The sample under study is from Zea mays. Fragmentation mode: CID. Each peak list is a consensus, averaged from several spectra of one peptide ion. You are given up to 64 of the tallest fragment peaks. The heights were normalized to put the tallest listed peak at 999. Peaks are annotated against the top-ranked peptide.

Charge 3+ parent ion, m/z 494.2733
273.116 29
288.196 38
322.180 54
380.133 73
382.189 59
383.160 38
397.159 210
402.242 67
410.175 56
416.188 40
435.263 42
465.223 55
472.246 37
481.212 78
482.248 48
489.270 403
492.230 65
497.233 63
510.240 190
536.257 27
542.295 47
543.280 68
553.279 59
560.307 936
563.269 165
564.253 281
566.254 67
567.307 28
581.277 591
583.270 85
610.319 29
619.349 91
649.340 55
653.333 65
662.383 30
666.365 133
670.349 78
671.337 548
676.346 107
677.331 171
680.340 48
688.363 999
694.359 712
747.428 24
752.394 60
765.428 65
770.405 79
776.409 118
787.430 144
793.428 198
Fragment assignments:
273.116 internal-ASN
288.196 y2
322.180 internal-HLA
380.133 b3-NH3
382.189 internal-MHL
397.159 b3
402.242 y3
435.263 internal-HLAL
472.246 y4-NH3
482.248 a4
489.270 y4
492.230 b4-H2O
510.240 b4
542.295 y5-H2O
543.280 y5-NH3
553.279 a5
560.307 y5
563.269 b5-H2O
564.253 b5-NH3
581.277 b5
666.365 a6
670.349 y6-H2O
671.337 y6-NH3
676.346 b6-H2O
677.331 b6-NH3
688.363 y6
694.359 b6
765.428 a7
770.405 y7-NH3
787.430 y7
793.428 b7
Leading candidate: QMHLALVQASNLR
Chance of being right: 0.99
Modifications: none
Chemical formula: C63H109N21O18S
Explained intensity: 86%